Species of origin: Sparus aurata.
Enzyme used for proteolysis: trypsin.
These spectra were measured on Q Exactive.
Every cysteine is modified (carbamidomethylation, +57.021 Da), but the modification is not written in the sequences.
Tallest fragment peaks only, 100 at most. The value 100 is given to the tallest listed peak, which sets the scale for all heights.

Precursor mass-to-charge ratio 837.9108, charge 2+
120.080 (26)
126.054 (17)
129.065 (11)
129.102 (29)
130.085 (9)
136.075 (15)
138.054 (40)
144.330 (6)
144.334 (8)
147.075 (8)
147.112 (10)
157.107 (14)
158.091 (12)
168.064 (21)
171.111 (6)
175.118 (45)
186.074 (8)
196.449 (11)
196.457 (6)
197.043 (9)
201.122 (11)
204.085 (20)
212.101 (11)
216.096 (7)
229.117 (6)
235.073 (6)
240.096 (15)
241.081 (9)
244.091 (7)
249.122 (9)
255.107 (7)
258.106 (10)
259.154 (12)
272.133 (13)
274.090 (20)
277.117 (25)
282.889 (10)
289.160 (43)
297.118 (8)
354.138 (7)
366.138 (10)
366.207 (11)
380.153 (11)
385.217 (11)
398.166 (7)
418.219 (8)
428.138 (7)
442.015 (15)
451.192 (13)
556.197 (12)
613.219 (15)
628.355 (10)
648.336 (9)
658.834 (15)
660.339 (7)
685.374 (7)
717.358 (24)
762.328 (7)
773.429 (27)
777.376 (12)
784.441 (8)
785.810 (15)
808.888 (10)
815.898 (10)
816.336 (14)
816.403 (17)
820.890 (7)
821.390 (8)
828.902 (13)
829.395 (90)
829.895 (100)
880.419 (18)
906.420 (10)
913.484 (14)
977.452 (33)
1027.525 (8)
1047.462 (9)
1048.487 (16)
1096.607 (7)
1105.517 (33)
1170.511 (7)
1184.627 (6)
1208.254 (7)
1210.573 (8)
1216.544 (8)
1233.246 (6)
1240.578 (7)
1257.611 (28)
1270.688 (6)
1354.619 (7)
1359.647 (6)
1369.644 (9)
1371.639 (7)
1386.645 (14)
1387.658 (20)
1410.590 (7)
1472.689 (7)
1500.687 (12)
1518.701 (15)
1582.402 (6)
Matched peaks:
175.118,y1
289.160,y2
762.328,y6
1047.462,y9
1371.639,y12
1518.701,y13
418.219,b3
628.355,b5
685.374,b6
784.441,b7
913.484,b8
1027.525,b9
1257.611,b11
1386.645,b12
1500.687,b13
157.107,y1-H2O
158.091,y1-NH3
272.133,y2-NH3
1354.619,y12-NH3
1240.578,b11-NH3
1369.644,b12-NH3
828.902,precursor-H2O++
829.395,precursor-NH3++
120.080,F immonium
829.895,precursor-NH3++ M+1
1387.658,b12 M+1
What it could be:
1) RFNPIGVENTEENR | 0.99
Mods: none
Molecular formula: C70H111N23O25
Theoretical neutral mass: 1673.8121 Da
Precursor mass error: -3.0 ppm
Bond coverage: 11 of 13
From protein: Fructose-bisphosphate aldolase (ALDOC, A0A671WRF5)
Protein positions: 104-117
Species: Sparus aurata
Order not shown by the fragments: P4-I5, T10-E11